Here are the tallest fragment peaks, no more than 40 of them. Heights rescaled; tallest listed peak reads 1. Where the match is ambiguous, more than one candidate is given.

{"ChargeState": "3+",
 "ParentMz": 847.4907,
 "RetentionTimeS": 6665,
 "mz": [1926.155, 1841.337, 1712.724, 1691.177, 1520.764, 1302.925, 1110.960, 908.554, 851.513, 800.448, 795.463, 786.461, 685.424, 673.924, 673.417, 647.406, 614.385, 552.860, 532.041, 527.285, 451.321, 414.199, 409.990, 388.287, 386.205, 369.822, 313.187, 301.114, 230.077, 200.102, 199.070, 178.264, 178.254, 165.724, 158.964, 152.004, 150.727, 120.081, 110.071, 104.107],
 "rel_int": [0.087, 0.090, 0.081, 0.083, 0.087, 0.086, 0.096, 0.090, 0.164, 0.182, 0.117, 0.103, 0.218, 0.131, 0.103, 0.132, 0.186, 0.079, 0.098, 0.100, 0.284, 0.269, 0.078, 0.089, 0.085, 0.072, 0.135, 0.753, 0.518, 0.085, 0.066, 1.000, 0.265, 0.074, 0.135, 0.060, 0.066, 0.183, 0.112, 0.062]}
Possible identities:
1) DNALLAQLIQDK(tmtpro)LDAYK(tmtpro) - 99%
Modifications: a TMTpro tag on K12 and a TMTpro tag on K17
Chemical formula: C102[13C]14H192N24[15N]4O34
Calculated monoisotopic mass: 2539.4507 Da
Precursor error: -0.2 ppm
Intensity explained: 48%
Bonds covered: 10 of 16
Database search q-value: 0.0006
Protein: Syntaxin-binding protein 1 (Stxbp1, O08599)
Position in protein: 197-213
Organism: Mus musculus
Observed mass: 2539.450 Da
Fragment annotation: 200.10: internal AQ; 230.08: b2+; 301.11: b3+; 313.19: internal LAQ; 386.21: a4+; 414.20: b4+; 451.32: y1+; 527.29: b5+; 614.39: y2+; 673.42: y6++; 673.92: y6++ M+1; 685.42: y3+; 800.45: y4+; 851.51: y9++

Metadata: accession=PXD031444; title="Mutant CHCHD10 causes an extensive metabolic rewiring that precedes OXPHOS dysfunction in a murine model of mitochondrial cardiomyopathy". The sample was taken from Mus musculus. Recorded for this sample: material: heart. Digestion: trypsin. Tandem mass spectra were obtained on Orbitrap Fusion Lumos by means of HCD fragmentation.